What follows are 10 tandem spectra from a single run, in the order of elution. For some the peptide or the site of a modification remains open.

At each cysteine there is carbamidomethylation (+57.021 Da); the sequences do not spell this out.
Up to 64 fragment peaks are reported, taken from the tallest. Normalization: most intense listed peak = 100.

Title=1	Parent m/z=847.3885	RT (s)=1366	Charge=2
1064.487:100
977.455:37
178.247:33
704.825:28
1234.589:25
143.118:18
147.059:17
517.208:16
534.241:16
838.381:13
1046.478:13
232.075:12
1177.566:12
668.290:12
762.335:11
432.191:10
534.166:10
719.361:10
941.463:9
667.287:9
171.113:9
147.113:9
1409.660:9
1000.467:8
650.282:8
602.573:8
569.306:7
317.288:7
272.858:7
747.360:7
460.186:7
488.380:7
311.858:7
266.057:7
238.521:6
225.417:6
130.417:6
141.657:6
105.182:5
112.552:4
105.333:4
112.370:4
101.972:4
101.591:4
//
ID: no peptide assigned

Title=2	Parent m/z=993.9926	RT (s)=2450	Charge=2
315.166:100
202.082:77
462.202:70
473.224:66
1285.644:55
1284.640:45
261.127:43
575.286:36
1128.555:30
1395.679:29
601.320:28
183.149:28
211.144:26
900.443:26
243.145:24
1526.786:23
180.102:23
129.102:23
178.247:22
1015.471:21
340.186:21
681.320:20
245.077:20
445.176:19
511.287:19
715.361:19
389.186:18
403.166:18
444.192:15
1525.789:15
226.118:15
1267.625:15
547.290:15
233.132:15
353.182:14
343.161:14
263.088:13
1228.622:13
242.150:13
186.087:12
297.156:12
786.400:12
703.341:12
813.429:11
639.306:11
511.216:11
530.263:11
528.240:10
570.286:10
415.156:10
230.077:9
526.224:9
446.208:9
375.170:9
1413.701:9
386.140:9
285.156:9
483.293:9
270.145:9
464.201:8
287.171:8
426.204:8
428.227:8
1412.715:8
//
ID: SNLM[+15.9949]LQGVIDNANKPIED (99%)
Calculated mass: 1985.9728 Da; Matched intensity: 80%; Specificity: one end was not made by the enzyme
Fragment matches: 263.088 y2, 473.224 y4, 601.320 y5, 715.361 y6, 786.400 y7, 900.443 y8, 1015.471 y9, 1128.555 y10, 1284.640 y12, 1412.715 y13, 1525.789 y14, 202.082 b2, 315.166 b3, 462.202 b4, 575.286 b5, 703.341 b6, 245.077 y2-H2O, 1267.625 y12-NH3, 1395.679 y13-NH3, 297.156 b3-H2O, 444.192 b4-H2O, 445.176 b4-NH3, 511.287 b5-CH4SO, 287.171 a3, 547.290 a5, 183.149 internal PI-CO, 186.087 internal QG, 211.144 internal PI, 230.077 internal DN, 233.132 internal LM[+15.9949]-CO, 242.150 internal LQ, 243.145 internal NK, 261.127 internal LM[+15.9949], 285.156 internal QGV, 340.186 internal PIE, 343.161 internal IDN, 375.170 internal NLM[+15.9949], 389.186 internal M[+15.9949]LQ, 415.156 internal DNAN, 428.227 internal NANK, 446.208 internal M[+15.9949]LQG, 1285.644 y12 M+1, 1526.786 y14 M+1

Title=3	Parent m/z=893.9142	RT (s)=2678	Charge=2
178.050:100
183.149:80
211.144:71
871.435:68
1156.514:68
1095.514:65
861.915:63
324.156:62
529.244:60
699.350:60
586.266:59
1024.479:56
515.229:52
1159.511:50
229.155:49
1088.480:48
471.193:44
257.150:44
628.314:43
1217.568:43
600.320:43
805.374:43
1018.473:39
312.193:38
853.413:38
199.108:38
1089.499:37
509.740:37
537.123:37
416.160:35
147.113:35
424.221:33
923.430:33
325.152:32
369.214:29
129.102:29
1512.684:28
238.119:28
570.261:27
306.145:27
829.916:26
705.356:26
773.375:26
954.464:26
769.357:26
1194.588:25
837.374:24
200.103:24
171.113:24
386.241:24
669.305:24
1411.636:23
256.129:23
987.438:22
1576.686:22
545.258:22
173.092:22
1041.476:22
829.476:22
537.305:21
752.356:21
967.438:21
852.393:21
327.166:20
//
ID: LPTGCVATAM[+15.9949]AQEMYK (75%); or other (25%)
Fragment matches: 147.113 y1, 570.261 y4, 769.357 y6, 987.438 y8, 1088.480 y9, 1159.511 y10, 1576.686 y14, 837.374 y15^2, 211.144 b2, 312.193 b3, 369.214 b4, 529.244 b5, 628.314 b6, 699.350 b7, 871.435 b9, 1018.473 b10, 1089.499 b11, 1217.568 b12, 129.102 y1-H2O, 852.393 y7-CH4SO, 923.430 y8-CH4SO, 1024.479 y9-CH4SO, 1095.514 y10-CH4SO, 1194.588 y11-CH4SO, 1411.636 y13-CH4SO, 1512.684 y14-CH4SO, 805.374 y15-CH4SO^2, 183.149 a2, 600.320 a6, 861.915 precursor-CH4SO^2, 238.119 internal PTG-H2O, 256.129 internal PTG, 416.160 internal PTGC, 515.229 internal PTGCV, 586.266 internal PTGCVA

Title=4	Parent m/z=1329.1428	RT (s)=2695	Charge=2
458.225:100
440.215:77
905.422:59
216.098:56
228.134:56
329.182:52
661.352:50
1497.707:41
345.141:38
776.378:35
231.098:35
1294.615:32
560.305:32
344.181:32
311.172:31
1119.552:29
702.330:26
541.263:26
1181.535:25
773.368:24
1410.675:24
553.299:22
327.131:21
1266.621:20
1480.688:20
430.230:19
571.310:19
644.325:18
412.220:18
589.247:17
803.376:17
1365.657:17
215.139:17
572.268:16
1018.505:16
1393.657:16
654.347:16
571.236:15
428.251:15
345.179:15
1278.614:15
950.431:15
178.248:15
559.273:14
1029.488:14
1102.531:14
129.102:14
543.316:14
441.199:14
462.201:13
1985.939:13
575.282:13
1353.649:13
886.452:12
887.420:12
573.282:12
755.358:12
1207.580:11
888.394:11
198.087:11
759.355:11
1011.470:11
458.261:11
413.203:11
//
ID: INTEITGGSSSISGSFTIEDTKDLAN (99%)
Calculated mass: 2656.2715 Da; Matched intensity: 73%; Specificity: one end was not made by the enzyme
Fragment matches: 560.305 y5, 661.352 y6, 776.378 y7, 905.422 y8, 1018.505 y9, 1119.552 y10, 1266.621 y11, 1353.649 y12, 1410.675 y13, 1497.707 y14, 1985.939 y20, 228.134 b2, 329.182 b3, 458.225 b4, 571.310 b5, 644.325 y6-NH3, 759.355 y7-NH3, 888.394 y8-NH3, 1102.531 y10-NH3, 1393.657 y13-NH3, 1480.688 y14-NH3, 311.172 b3-H2O, 440.215 b4-H2O, 441.199 b4-NH3, 553.299 b5-H2O, 654.347 b6-H2O, 1029.488 b11-H2O, 430.230 a4, 543.316 a5, 198.087 internal NT-H2O, 215.139 internal IT, 216.098 internal NT, 231.098 internal TE, 327.131 internal NTE-H2O, 344.181 internal TEI, 345.141 internal NTE, 345.179 internal DTK, 428.251 internal KDLA, 458.261 internal TKDL

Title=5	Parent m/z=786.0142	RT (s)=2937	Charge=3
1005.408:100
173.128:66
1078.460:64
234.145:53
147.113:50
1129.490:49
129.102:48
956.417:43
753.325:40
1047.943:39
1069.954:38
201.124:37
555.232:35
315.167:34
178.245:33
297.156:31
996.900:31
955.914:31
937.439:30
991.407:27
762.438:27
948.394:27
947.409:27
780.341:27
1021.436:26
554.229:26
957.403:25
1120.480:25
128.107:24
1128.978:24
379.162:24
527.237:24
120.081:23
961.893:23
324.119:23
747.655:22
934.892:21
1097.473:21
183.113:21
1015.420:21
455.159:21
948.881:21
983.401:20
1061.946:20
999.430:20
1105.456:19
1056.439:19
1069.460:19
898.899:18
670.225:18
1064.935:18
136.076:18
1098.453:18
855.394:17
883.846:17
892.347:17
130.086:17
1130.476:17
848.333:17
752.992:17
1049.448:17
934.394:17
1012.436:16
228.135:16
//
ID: VTNMNSMFSECAALTSLNLSK and a calcium ion in place of two protons (+37.947 Da), position not fixed by the fragments (90%)
Fragment matches: 147.113 y1, 234.145 y2, 762.438 y7, 898.899 y16^2, 955.914 y17^2, 1021.436 y18^2, 1078.460 y19^2, 1128.978 y20^2, 752.992 y20^3, 201.124 b2, 315.167 b3, 1012.436 b9, 129.102 y1-H2O, 130.086 y1-NH3, 947.409 y17-NH3^2, 1069.460 y19-H2O^2, 1069.954 y19-NH3^2, 1120.480 y20-NH3^2, 183.113 b2-H2O, 297.156 b3-H2O, 173.128 a2, 780.341 precursor-NH3^3, 120.081 imm(F), 753.325 y20^3 M+1, 956.417 y17^2 M+1

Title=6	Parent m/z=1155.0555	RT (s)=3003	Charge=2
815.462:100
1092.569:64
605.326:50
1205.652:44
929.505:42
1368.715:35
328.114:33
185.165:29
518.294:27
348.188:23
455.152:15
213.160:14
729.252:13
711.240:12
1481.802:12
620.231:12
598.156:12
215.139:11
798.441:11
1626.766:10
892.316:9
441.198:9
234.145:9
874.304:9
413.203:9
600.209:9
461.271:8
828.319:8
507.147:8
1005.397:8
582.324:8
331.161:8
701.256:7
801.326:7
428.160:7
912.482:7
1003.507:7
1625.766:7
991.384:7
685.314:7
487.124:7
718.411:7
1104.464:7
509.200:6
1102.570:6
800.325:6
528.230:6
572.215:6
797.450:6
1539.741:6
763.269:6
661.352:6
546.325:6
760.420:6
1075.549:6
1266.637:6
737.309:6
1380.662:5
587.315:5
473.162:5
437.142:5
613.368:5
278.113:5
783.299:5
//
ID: IVEGD[-18.0106]DGCLYIYNPLSGLNSK (40%); or IVEGDD[-18.0106]GCLYIYNPLSGLNSK (40%); or IVE[-18.0106]GDDGCLYIYNPLSGLNSK (10%)
Fragment matches, assuming the first: 234.145 y2, 348.188 y3, 461.271 y4, 518.294 y5, 605.326 y6, 718.411 y7, 815.462 y8, 929.505 y9, 1092.569 y10, 1205.652 y11, 1368.715 y12, 1481.802 y13, 213.160 b2, 828.319 b8, 1104.464 b10, 331.161 y3-NH3, 587.315 y6-H2O, 797.450 y8-H2O, 798.441 y8-NH3, 912.482 y9-NH3, 1075.549 y10-NH3, 185.165 a2, 800.325 a8, 278.113 internal YN, 582.324 internal PLSGLN

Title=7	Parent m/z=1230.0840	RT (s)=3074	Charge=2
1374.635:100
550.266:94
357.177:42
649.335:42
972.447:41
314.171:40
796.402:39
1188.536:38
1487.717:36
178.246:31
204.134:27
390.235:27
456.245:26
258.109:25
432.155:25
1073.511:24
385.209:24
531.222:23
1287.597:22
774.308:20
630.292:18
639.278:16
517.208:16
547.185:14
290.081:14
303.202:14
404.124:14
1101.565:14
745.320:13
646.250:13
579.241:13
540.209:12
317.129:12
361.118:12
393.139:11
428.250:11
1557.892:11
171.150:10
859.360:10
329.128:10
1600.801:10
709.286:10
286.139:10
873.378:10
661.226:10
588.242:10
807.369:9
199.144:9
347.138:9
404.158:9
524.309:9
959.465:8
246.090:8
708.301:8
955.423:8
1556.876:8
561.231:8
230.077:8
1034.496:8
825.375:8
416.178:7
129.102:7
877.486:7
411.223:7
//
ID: no confident match

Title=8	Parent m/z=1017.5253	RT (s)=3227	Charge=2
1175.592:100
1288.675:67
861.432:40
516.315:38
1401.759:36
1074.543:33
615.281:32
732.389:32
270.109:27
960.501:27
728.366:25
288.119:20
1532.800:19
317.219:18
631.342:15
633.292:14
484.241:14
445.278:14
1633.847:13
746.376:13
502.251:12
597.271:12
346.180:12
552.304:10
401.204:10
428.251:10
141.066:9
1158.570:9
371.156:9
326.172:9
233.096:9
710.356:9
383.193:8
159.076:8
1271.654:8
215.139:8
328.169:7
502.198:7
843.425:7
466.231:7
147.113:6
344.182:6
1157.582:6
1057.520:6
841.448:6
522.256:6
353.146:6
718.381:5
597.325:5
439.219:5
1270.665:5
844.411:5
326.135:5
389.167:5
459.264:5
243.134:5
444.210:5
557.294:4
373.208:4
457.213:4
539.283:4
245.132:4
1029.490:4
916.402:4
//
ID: no peptide assigned

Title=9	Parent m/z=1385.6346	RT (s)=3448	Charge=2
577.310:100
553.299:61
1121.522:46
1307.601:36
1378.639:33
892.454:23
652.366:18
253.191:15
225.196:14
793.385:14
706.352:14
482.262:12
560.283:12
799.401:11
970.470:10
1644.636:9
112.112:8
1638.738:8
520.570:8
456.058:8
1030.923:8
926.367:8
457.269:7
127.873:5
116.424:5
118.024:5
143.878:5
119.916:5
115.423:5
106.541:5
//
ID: [+26.0157]-IIDNAVM[+15.9949]NGYCVAWGGDVSEPGFTR (90%)
Calculated mass: 2769.2527 Da; Matched intensity: 82%
Fragment matches: 577.310 y5, 706.352 y6, 793.385 y7, 892.454 y8, 1121.522 y11, 1307.601 y12, 1378.639 y13, 253.191 b2, 482.262 b4, 553.299 b5, 652.366 b6, 799.401 b7, 970.470 b9, 560.283 y5-NH3, 112.112 a1, 225.196 a2

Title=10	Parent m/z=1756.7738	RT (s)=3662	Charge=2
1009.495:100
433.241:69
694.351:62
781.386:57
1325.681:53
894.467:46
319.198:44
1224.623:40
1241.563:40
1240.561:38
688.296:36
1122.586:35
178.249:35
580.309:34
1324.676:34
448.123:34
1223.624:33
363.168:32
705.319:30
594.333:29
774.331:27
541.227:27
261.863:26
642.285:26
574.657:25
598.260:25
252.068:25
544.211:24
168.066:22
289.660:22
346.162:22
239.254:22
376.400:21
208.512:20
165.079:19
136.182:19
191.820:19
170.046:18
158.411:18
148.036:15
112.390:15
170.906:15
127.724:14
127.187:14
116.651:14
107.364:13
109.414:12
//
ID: FNTENVTDMGSMFNFCSGFTTLDLSNFNTAK as its M+2 isotope (90%)
Calculated mass: 3509.5214 Da; Matched intensity: 50%
Fragment matches: 319.198 y3, 433.241 y4, 580.309 y5, 694.351 y6, 781.386 y7, 894.467 y8, 1009.495 y9, 1122.586 y10, 1223.624 y11, 1324.676 y12, 363.168 b3, 705.319 b6, 688.296 b6-NH3, 1224.623 y11 M+1, 1325.681 y12 M+1

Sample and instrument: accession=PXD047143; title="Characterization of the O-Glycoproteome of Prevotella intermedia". Source organism: Prevotella intermedia ATCC 25611 = DSM 20706. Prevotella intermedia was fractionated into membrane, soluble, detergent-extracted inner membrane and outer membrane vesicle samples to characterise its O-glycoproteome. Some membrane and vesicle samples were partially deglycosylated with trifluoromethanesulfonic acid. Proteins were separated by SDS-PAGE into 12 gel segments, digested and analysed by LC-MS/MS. Experimental condition: strain: ATCC 25611. The protease used was trypsin. Instrument of acquisition: Orbitrap Fusion Lumos.